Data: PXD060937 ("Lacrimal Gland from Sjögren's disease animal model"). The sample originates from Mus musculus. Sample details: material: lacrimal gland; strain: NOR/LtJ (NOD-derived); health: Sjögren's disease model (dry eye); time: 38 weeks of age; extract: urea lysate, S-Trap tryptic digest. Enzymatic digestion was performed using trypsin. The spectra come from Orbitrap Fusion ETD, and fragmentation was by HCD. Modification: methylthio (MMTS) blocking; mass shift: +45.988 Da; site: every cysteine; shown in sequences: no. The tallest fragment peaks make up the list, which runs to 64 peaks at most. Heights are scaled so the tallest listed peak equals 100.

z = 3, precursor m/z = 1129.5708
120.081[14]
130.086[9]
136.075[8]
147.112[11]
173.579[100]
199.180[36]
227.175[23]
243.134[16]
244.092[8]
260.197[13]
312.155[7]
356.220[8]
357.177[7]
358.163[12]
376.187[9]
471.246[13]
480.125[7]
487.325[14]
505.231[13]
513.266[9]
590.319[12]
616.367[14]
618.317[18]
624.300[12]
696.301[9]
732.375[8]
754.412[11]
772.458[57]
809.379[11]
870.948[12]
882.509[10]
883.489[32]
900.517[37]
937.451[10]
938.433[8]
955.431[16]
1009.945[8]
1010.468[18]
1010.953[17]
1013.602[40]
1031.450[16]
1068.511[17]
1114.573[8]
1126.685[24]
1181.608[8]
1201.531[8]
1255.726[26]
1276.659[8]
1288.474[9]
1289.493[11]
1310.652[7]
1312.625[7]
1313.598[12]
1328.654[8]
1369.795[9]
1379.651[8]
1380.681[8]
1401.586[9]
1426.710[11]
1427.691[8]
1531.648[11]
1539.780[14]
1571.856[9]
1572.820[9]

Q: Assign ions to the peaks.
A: y1 147.11, y2 260.20, y4 487.33, y5 616.37, y7 772.46, y8 900.52, y9 1013.60, y10 1126.69, y11 1255.73, y23^2 1328.65, b2 227.18, b3 356.22, b4 471.25, b5 618.32, b13 1539.78, b17^2 1009.95, y1-NH3 130.09, y8-H2O 882.51, y8-NH3 883.49, a2 199.18, a5 590.32, LE internal 243.13, EN internal 244.09, ENI internal 357.18, LED internal 358.16, DFI internal 376.19, QCSD internal 480.13, LEDF internal 505.23, F immonium 120.08

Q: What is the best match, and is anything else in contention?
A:
1) LLEDFISDVEHQLQCSDIEILQGVENIIK: 0.99

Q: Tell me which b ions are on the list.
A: b2, b3, b4, b5, b13 and b17.

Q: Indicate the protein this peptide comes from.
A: Tripartite motif-containing 12C (Trim12c, D3Z3L3), residues 228 to 256 (not unique: other genes encoding it, 1).